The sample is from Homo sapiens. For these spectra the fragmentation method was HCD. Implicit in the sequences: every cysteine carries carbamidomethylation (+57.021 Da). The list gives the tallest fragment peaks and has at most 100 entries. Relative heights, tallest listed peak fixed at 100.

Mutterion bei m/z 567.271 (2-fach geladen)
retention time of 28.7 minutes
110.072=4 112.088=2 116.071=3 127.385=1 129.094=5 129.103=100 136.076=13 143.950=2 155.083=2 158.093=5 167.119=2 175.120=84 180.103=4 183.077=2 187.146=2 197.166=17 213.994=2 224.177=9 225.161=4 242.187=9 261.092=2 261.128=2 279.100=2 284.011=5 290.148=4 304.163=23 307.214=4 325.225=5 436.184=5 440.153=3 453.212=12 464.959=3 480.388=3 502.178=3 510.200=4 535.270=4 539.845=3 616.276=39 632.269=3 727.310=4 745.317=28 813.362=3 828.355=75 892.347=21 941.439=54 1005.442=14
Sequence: KLM[Oxidation]EYYDR
Confidence: near certain
Modifications: oxidation on M3
Calculated monoisotopic mass: 1132.5223 Da
Explained intensity: 66%
From protein: Malonate--CoA ligase ACSF3, mitochondrial (ACSF3, Q4G176)
Residues: 299-306
Residues whose order the peaks leave open: none
Peak labels:
y1: 175.120
y6-CH4SO: 828.355
y7-CH4SO: 941.439
y4: 616.276
y5: 745.317
y6: 892.347
y7: 1005.442
immonium Y: 136.076
y3: 453.212
b2-H2O: 224.177
b2: 242.187
y1-NH3: 158.093
b3-CH4SO: 325.225
y3-NH3: 436.184
b2-NH3: 225.161
y5-H2O: 727.310
y2: 290.148
precursor-CH4SO^2+: 535.270
internal M[Oxidation]EY: 440.153
internal YD: 279.100
internal LM[Oxidation]: 261.128
immonium R-NH3: 112.088